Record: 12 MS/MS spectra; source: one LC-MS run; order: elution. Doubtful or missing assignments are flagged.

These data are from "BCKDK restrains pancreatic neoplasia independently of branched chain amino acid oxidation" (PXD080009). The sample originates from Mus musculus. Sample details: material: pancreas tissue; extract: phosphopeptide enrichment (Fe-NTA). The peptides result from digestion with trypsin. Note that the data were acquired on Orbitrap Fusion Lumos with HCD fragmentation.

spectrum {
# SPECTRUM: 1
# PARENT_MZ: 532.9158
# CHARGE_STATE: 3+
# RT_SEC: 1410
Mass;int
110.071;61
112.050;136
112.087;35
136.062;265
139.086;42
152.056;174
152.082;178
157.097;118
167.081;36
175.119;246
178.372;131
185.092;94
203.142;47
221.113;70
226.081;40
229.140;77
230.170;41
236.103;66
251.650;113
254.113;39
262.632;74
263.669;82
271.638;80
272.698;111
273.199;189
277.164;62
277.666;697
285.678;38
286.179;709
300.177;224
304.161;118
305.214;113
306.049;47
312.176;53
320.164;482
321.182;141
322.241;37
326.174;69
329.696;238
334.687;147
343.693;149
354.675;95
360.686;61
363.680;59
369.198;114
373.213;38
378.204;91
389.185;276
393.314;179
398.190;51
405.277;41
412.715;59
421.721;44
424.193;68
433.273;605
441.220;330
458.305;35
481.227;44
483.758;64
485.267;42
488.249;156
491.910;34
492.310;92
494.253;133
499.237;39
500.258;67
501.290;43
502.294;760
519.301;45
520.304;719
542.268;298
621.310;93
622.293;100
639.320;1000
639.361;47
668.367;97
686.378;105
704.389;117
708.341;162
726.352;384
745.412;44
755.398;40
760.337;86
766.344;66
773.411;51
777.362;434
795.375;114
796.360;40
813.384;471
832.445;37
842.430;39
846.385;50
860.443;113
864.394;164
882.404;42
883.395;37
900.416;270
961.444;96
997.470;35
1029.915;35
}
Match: [+304.2071]-QS[+79.9663]PSSSPTHER
Confidence: very strong
Share of listed intensity explained: 47%
Peak identities: 110.071 is imm. H, 112.087 is imm. R-NH3, 157.097 is PS-CO internal, 167.081 is PS-H2O internal, 175.119 is y1, 185.092 is PS internal, 221.113 is y3²⁺, 262.632 is y4-H2O²⁺, 271.638 is y4²⁺, 304.161 is y2, 305.214 is whole tag, 320.164 is y5²⁺, 354.675 is y6-H2O²⁺, 363.680 is y6²⁺, 398.190 is y7-H2O²⁺, 405.277 is a1, 424.193 is y3-NH3, 433.273 is b1, 441.220 is y3, 499.237 is y9²⁺, 500.258 is precursor-H3PO4³⁺, 502.294 is b2-H3PO4, 542.268 is y4, 621.310 is y5-H2O, 622.293 is y5-NH3, 639.320 is y5, 686.378 is b4-H3PO4, 708.341 is y6-H2O, 726.352 is y6, 766.344 is b4-H2O, 773.411 is b5-H3PO4, 795.375 is y7-H2O, 796.360 is y7-NH3, 813.384 is y7, 860.443 is b6-H3PO4, 882.404 is y8-H2O, 883.395 is y8-NH3, 900.416 is y8, 997.470 is y9

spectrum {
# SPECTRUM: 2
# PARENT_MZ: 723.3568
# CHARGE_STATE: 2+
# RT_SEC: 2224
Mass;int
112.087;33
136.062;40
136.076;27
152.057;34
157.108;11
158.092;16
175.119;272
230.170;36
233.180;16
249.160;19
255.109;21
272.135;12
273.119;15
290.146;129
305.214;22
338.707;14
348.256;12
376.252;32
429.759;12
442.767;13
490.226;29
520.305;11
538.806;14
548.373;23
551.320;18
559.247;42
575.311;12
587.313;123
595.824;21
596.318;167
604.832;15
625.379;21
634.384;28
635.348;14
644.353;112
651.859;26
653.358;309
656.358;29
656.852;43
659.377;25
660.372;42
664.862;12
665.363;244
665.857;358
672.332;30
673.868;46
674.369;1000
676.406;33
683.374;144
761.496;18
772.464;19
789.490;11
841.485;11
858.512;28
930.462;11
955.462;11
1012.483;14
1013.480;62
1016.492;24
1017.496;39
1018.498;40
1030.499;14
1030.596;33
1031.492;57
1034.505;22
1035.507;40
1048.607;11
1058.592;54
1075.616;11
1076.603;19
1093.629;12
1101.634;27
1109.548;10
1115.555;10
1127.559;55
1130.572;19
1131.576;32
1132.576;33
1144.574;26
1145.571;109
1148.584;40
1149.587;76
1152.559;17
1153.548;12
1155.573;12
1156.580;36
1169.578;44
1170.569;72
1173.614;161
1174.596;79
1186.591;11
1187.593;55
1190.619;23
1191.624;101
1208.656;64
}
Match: [+304.2071]-AGSRLS[+79.9663]AEDR
Confidence: very strong
Share of listed intensity explained: 39%
Peak identities: 112.087 is imm. R-NH3, 157.108 is y1-H2O, 158.092 is y1-NH3, 175.119 is y1, 272.135 is y2-H2O, 273.119 is y2-NH3, 290.146 is y2, 305.214 is whole tag, 348.256 is a1, 376.252 is b1, 429.759 is b6-H3PO4²⁺, 490.226 is y4, 520.305 is b3, 559.247 is y5-H3PO4, 587.313 is b9-H3PO4²⁺, 659.377 is b4-NH3, 672.332 is y6-H3PO4, 674.369 is precursor-H3PO4²⁺, 676.406 is b4, 761.496 is a5, 772.464 is b5-NH3, 789.490 is b5, 858.512 is b6-H3PO4, 1058.592 is b8-H3PO4, 1173.614 is b9-H3PO4

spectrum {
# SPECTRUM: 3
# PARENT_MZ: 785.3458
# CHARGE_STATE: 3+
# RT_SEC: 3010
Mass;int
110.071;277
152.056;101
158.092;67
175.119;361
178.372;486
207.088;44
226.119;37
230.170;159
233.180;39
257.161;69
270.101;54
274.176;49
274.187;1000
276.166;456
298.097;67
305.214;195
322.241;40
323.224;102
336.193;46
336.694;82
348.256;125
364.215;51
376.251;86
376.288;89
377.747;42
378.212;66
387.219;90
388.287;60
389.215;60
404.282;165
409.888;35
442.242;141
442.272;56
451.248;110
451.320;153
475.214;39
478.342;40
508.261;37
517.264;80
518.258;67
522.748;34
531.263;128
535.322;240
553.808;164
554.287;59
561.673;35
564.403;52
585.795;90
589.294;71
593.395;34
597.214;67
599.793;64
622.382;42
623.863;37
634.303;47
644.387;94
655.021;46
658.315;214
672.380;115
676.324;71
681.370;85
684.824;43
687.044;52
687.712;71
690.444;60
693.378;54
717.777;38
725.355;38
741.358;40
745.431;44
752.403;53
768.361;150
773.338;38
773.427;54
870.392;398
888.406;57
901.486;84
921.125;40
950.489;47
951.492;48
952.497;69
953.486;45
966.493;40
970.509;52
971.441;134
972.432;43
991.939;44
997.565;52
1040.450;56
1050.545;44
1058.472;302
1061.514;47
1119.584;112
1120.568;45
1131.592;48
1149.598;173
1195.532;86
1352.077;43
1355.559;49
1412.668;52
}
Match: [+304.2071]-VMHTQC[+57.0215]HST[+79.9663]PDSAEDVR
Confidence: moderate
Other possibilities: [+304.2071]-VMHTQC[+57.0215]HS[+79.9663]TPDSAEDVR, very weak; [+304.2071]-VMHTQC[+57.0215]HSTPDS[+79.9663]AEDVR, very weak
Peak identities, taking the likeliest candidate: 110.071 is imm. H, 158.092 is y1-NH3, 175.119 is y1, 257.161 is y2-NH3, 270.101 is C[+57.0215]H-CO internal, 274.187 is y2, 298.097 is C[+57.0215]H internal, 305.214 is whole tag, 336.694 is b3²⁺, 376.288 is a1, 378.212 is b4-H2O²⁺, 387.219 is b4²⁺, 389.215 is y3, 404.282 is b1, 442.242 is b5-H2O²⁺, 451.248 is b5²⁺, 518.258 is y4, 522.748 is b6-NH3²⁺, 531.263 is b6²⁺, 535.322 is b2, 589.294 is y5, 599.793 is b7²⁺, 634.303 is b8-H2O²⁺, 644.387 is a3, 658.315 is y6-H2O, 672.380 is b3, 676.324 is y6, 684.824 is b9-H3PO4²⁺, 745.431 is a4, 773.338 is y7-H2O, 773.427 is b4, 870.392 is y8-H2O, 888.406 is y8, 901.486 is b5, 971.441 is y9-H3PO4, 991.939 is b15-H3PO4²⁺, 1058.472 is y10-H3PO4, 1061.514 is b6, 1195.532 is y11-H3PO4, 1355.559 is y12-H3PO4

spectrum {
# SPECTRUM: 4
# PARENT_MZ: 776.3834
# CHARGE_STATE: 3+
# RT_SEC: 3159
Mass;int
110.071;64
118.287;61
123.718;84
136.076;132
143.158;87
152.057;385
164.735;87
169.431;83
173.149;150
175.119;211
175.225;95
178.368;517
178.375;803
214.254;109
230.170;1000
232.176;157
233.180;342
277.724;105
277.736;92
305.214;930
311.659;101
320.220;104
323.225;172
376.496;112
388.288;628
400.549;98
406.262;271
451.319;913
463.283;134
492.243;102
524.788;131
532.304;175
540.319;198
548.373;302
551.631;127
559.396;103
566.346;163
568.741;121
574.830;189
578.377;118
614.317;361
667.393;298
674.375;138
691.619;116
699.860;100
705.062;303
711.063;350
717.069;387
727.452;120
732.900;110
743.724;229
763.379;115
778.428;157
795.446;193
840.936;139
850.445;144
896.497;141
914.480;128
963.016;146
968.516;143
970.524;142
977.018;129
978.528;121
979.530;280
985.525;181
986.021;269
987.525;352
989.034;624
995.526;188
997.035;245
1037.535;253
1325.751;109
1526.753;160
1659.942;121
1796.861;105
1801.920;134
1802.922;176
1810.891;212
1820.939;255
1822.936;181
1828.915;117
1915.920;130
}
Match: [+304.2071]-TGS[+79.9663]K[+304.2071]DS[+79.9663]STQTDK[+304.2071]
Confidence: moderate
Other possibilities: [+304.2071]-TGS[+79.9663]K[+304.2071]DSS[+79.9663]TQTDK[+304.2071], very weak
Peak identities, taking the likeliest candidate: 305.214 is whole tag, 406.262 is b1, 451.319 is y1, 463.283 is b2, 532.304 is b3-H3PO4, 540.319 is b5-H3PO4²⁺, 566.346 is y2, 667.393 is y3, 743.724 is precursor-H3PO4³⁺, 778.428 is y4-NH3, 795.446 is y4, 896.497 is y5

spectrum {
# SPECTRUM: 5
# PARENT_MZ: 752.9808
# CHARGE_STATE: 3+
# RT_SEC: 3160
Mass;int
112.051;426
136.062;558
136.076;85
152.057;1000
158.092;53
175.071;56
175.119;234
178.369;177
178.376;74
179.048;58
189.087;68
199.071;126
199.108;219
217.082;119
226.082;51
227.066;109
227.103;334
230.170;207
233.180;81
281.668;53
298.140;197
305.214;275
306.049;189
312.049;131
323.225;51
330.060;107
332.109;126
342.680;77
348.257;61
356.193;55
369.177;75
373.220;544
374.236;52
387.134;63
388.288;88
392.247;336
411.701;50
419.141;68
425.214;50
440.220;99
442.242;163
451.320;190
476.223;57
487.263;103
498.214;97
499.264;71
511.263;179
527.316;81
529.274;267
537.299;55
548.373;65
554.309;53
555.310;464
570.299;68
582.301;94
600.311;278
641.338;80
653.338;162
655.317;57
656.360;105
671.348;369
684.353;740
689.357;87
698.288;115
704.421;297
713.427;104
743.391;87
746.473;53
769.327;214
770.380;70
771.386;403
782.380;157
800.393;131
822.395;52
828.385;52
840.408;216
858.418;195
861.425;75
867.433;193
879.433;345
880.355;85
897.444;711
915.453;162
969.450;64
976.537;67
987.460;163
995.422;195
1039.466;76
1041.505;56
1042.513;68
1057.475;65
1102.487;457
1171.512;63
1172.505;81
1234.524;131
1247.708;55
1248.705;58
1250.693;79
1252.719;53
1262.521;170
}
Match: [+304.2071]-SYESSEDC[+57.0215]PEAASS[+79.9663]PTR
Confidence: very strong
Share of listed intensity explained: 56%
Peak identities: 136.076 is imm. Y, 158.092 is y1-NH3, 175.071 is SS internal, 175.119 is y1, 189.087 is ES-CO internal, 199.071 is ES-H2O internal, 199.108 is PT internal, 217.082 is ES internal, 227.103 is PE internal, 298.140 is PEA internal, 305.214 is whole tag, 332.109 is SED internal, 356.193 is y3-NH3, 369.177 is PEAA internal, 373.220 is y3, 387.134 is C[+57.0215]PE internal, 392.247 is b1, 419.141 is SSED internal, 442.242 is y4-H3PO4, 498.214 is y9²⁺, 527.316 is a2, 529.274 is y5-H3PO4, 537.299 is b2-H2O, 555.310 is b2, 600.311 is y6-H3PO4, 656.360 is a3, 671.348 is y7-H3PO4, 684.353 is b3, 698.288 is y6, 743.391 is a4, 769.327 is y7, 771.386 is b4, 800.393 is y8-H3PO4, 840.408 is b5-H2O, 858.418 is b5, 880.355 is y8-H2O, 897.444 is y9-H3PO4, 969.450 is b6-H2O, 987.460 is b6, 995.422 is y9, 1057.475 is y10-H3PO4, 1102.487 is b7, 1172.505 is y11-H3PO4, 1234.524 is a8, 1262.521 is b8

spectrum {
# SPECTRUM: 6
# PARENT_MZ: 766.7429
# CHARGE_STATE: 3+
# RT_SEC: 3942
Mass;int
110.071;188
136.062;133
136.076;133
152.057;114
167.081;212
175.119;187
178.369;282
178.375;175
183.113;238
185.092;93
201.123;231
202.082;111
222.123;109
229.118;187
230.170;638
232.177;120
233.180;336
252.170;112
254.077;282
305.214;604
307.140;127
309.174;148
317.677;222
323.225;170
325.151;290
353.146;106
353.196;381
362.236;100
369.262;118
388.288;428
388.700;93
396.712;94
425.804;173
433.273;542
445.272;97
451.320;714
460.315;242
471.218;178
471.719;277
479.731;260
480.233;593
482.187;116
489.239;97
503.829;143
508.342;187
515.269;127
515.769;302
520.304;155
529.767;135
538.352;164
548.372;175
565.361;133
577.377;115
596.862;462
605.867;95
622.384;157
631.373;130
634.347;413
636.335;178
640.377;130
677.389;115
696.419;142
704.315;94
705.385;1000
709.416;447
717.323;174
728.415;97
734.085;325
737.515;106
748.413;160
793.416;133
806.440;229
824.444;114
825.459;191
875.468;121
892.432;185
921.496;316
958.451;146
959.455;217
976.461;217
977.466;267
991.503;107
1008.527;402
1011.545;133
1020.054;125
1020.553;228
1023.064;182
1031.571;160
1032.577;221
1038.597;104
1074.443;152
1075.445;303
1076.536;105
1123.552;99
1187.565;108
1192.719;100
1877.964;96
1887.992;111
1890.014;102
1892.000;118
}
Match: [+304.2071]-K[+304.2071]LS[+79.9663]SADSPDSGNK[+304.2071]
Confidence: strong
Other possibilities: [+304.2071]-K[+304.2071]LSS[+79.9663]ADSPDSGNK[+304.2071], very weak
Share of listed intensity explained: 24%
Peak identities, taking the likeliest candidate: 305.214 is whole tag, 369.262 is b1²⁺, 425.804 is b2²⁺, 451.320 is y1, 460.315 is b3-H3PO4²⁺, 503.829 is b4-H3PO4²⁺, 565.361 is y2, 596.862 is b6-H3PO4²⁺, 622.384 is y3, 640.377 is b7-H3PO4²⁺, 709.416 is y4, 734.085 is precursor-H3PO4³⁺, 737.515 is b1, 824.444 is y5, 875.468 is b12-H3PO4²⁺, 921.496 is y6, 991.503 is y7-NH3, 1008.527 is y7, 1123.552 is y8, 1192.719 is b6-H3PO4

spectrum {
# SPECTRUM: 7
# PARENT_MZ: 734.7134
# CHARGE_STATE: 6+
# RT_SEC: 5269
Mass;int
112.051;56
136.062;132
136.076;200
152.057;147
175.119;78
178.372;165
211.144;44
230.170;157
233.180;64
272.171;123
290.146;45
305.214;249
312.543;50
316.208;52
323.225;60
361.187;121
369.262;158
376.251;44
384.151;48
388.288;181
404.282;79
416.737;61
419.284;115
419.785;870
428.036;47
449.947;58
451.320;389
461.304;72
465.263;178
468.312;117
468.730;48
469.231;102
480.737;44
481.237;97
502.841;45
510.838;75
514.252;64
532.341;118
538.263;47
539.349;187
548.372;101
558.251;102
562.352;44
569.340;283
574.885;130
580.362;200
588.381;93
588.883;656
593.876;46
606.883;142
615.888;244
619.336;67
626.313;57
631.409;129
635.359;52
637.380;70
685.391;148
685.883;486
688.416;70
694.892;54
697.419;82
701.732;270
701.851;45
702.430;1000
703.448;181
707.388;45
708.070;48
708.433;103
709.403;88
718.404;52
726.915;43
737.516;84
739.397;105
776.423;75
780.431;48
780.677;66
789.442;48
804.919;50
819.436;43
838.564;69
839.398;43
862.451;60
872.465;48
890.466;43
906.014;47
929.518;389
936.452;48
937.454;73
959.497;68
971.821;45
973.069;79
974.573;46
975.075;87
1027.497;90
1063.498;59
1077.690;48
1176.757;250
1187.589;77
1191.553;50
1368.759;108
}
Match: [+304.2071]-TK[+304.2071]PPPTYES[+79.9663]EEEDK[+304.2071]C[+57.0215]K[+304.2071]PMSYEEK[+304.2071]
Confidence: weak
Other possibilities: [+304.2071]-TK[+304.2071]PPPT[+79.9663]YESEEEDK[+304.2071]C[+57.0215]K[+304.2071]PMSYEEK[+304.2071], very weak; [+304.2071]-TK[+304.2071]PPPTY[+79.9663]ESEEEDK[+304.2071]C[+57.0215]K[+304.2071]PMSYEEK[+304.2071], very weak
Peak identities, taking the likeliest candidate: 136.076 is imm. Y, 305.214 is whole tag, 419.785 is b2²⁺, 451.320 is y1, 468.312 is b3²⁺, 562.352 is y2-H2O, 580.362 is y2, 606.883 is b6-H2O²⁺, 615.888 is b6²⁺, 688.416 is b7-H2O²⁺, 697.419 is b7²⁺, 709.403 is y3, 776.423 is y11³⁺, 819.436 is y12³⁺, 838.564 is b2, 862.451 is y13³⁺, 872.465 is y4, 890.466 is y9²⁺, 959.497 is y5, 1187.589 is y7

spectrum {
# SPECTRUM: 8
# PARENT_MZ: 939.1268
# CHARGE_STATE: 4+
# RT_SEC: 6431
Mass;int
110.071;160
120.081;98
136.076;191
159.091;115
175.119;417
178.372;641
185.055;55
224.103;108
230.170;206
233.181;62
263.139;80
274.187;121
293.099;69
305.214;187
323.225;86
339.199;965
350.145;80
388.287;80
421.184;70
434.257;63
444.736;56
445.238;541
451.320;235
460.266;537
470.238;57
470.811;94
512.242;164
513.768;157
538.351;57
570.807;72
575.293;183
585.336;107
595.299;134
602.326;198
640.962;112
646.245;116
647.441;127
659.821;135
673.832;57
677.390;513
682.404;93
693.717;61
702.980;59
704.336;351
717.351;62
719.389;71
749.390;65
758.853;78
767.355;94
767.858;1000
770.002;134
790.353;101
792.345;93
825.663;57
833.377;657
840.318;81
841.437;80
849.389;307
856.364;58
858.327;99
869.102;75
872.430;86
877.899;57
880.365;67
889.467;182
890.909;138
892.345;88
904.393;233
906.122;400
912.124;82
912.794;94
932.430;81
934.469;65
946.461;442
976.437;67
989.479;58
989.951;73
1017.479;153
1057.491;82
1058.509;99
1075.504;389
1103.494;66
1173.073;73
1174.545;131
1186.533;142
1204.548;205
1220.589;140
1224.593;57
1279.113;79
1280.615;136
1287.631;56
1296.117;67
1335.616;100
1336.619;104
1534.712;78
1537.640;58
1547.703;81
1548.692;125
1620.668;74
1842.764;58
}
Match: [+304.2071]-RTDPDHYETDYT[+79.9663]TGGES[+79.9663]C[+57.0215]EELEEDWVR
Confidence: weak
Other possibilities: [+304.2071]-RTDPDHYETDYT[+79.9663]T[+79.9663]GGESC[+57.0215]EELEEDWVR, very weak
Peak identities, taking the likeliest candidate: 110.071 is imm. H, 136.076 is imm. Y, 159.091 is imm. W, 175.119 is y1, 274.187 is y2, 305.214 is whole tag, 339.199 is b3²⁺, 350.145 is PDH internal, 445.238 is b5²⁺, 460.266 is y3, 512.242 is b10³⁺, 513.768 is b6²⁺, 575.293 is y4, 595.299 is b7²⁺, 659.821 is b8²⁺, 677.390 is b3, 704.336 is y5, 758.853 is b10-H2O²⁺, 767.858 is b10²⁺, 833.377 is y6, 849.389 is b11²⁺, 889.467 is b5, 890.909 is b12-H3PO4²⁺, 946.461 is y7, 1057.491 is y8-H2O, 1075.504 is y8, 1186.533 is y9-H2O, 1204.548 is y9, 1534.712 is b10

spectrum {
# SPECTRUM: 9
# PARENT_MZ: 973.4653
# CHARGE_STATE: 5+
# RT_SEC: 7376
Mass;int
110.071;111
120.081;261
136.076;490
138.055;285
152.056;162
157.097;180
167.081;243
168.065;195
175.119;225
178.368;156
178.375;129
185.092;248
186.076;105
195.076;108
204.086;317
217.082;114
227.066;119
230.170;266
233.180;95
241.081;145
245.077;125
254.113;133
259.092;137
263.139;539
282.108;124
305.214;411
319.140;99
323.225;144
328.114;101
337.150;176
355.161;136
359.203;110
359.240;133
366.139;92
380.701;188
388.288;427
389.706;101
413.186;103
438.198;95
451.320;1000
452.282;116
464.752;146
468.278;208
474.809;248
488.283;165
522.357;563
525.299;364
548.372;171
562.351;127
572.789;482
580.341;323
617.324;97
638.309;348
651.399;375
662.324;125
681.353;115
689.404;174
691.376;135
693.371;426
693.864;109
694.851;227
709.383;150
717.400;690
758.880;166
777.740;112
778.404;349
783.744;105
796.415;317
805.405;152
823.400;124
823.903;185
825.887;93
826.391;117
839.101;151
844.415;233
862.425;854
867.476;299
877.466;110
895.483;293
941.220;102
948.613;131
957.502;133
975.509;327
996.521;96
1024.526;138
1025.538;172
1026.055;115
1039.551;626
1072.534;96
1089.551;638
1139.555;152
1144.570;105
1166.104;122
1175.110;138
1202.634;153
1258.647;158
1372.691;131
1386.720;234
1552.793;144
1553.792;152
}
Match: [+304.2071]-FQHPNTDMLQEK[+304.2071]PSSPS[+79.9663]PMPSSTPS[+79.9663]PSLNLGSTEEAIR
Confidence: very weak
Other possibilities: [+304.2071]-FQHPNTDMLQEK[+304.2071]PSS[+79.9663]PSPMPSSTPS[+79.9663]PSLNLGSTEEAIR, very weak; [+304.2071]-FQHPNTDMLQEK[+304.2071]PSSPSPMPSST[+79.9663]PS[+79.9663]PSLNLGSTEEAIR, very weak; [+304.2071]-FQHPNTDMLQEK[+304.2071]PSSPSPMPS[+79.9663]STPS[+79.9663]PSLNLGSTEEAIR, very weak
Peak identities, taking the likeliest candidate: 110.071 is imm. H, 120.081 is imm. F, 175.119 is y1, 305.214 is whole tag, 359.203 is b3²⁺, 359.240 is y3, 413.186 is PMPS internal, 452.282 is b1, 464.752 is b5²⁺, 488.283 is y4, 525.299 is PSLNL internal, 572.789 is b7²⁺, 580.341 is b2, 617.324 is y5, 638.309 is b8²⁺, 689.404 is a3, 693.371 is b12³⁺, 693.864 is y13²⁺, 694.851 is b9²⁺, 717.400 is b3, 758.880 is b10²⁺, 783.744 is b15³⁺, 805.405 is y7, 823.400 is b11²⁺, 823.903 is b11²⁺ 13C, 825.887 is y15²⁺, 826.391 is y15²⁺ 13C, 844.415 is y8-H2O, 862.425 is y8, 957.502 is y9-H2O, 975.509 is y9, 1039.551 is b12²⁺, 1072.534 is y10-NH3, 1089.551 is y10, 1144.570 is b7, 1166.104 is b15-H2O²⁺, 1175.110 is b15²⁺, 1202.634 is y11, 1386.720 is y13, 1552.793 is y15-H3PO4, 1553.792 is y15-H3PO4 13C

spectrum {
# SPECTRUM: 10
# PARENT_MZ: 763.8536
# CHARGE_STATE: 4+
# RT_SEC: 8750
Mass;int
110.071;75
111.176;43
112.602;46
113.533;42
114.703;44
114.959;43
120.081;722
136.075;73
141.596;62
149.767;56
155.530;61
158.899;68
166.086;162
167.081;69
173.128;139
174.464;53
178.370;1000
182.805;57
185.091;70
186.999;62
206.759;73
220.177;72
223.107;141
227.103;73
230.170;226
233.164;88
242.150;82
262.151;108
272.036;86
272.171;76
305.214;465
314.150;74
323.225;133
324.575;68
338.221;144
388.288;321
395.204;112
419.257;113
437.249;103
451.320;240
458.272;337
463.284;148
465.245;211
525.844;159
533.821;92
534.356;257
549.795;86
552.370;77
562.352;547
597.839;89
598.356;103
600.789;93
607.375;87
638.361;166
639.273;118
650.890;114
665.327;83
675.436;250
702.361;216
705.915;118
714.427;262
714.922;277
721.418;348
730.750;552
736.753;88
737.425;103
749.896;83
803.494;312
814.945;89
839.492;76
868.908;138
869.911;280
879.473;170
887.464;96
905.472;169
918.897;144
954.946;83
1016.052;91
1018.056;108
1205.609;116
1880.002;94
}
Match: [+304.2071]-ASVLQMDS[+79.9663]SIFLDDDSNQPM[+15.9949]PVSR
Confidence: weak
Other possibilities: [+304.2071]-ASVLQMDSS[+79.9663]IFLDDDSNQPM[+15.9949]PVSR, very weak; [+304.2071]-ASVLQMDSSIFLDDDS[+79.9663]NQPM[+15.9949]PVSR, very weak
Peak identities, taking the likeliest candidate: 120.081 is imm. F, 262.151 is y2, 305.214 is whole tag, 458.272 is y4, 463.284 is b2, 534.356 is a3, 562.352 is b3, 638.361 is y6-CH4SO, 675.436 is b4, 702.361 is y6, 803.494 is b5, 1205.609 is b9-H3PO4

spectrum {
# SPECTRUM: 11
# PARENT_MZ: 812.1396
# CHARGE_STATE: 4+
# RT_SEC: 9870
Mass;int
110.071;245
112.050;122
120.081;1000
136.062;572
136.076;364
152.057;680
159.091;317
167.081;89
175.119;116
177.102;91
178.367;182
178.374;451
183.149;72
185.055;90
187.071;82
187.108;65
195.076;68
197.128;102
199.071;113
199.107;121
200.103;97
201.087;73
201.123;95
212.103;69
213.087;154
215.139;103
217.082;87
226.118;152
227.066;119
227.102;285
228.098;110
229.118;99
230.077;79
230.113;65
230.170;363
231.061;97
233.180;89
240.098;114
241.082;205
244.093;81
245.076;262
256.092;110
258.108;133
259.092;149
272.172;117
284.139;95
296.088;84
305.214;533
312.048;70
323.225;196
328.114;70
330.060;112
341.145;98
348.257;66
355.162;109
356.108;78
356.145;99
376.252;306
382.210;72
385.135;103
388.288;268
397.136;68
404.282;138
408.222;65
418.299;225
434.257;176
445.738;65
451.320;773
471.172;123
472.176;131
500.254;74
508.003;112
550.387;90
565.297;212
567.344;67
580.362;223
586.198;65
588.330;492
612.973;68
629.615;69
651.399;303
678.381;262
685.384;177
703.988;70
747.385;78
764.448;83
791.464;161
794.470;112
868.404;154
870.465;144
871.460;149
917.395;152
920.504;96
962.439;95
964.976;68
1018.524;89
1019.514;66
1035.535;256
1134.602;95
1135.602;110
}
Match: [+304.2071]-APDPWFS[+79.9663]TYDSTC[+57.0215]QIAQEIAEK[+304.2071]
Confidence: very weak
Other possibilities: [+304.2071]-APDPWFST[+79.9663]YDSTC[+57.0215]QIAQEIAEK[+304.2071], very weak; [+304.2071]-APDPWFSTYDS[+79.9663]TC[+57.0215]QIAQEIAEK[+304.2071], very weak; [+304.2071]-APDPWFSTY[+79.9663]DSTC[+57.0215]QIAQEIAEK[+304.2071], very weak
Peak identities, taking the likeliest candidate: 120.081 is imm. F, 136.076 is imm. Y, 159.091 is imm. W, 305.214 is whole tag, 348.257 is a1, 376.252 is b1, 451.320 is y1, 580.362 is y2, 588.330 is b3, 651.399 is y3, 685.384 is b4, 871.460 is b5, 1018.524 is b6

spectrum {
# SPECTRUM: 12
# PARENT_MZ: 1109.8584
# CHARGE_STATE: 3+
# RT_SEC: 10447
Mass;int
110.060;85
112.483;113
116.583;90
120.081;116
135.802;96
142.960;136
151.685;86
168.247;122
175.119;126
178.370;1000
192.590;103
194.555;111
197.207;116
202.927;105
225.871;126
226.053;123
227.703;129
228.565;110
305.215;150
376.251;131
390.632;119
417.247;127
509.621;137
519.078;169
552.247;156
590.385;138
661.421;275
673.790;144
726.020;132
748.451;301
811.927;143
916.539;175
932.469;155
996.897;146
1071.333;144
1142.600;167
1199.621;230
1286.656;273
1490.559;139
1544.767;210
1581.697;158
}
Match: [+304.2071]-ALTASPAYS[+79.9663]EDFEQFSGPLALEESLDR
Confidence: weak
Other possibilities: [+304.2071]-ALTASPAY[+79.9663]SEDFEQFSGPLALEESLDR, very weak
Peak identities, taking the likeliest candidate: 120.081 is imm. F, 175.119 is y1, 305.215 is whole tag, 376.251 is b1, 552.247 is FEQF internal, 590.385 is b3, 661.421 is b4, 748.451 is b5, 916.539 is b7, 932.469 is y8, 1142.600 is y10, 1199.621 is y11, 1286.656 is y12, 1544.767 is y14-NH3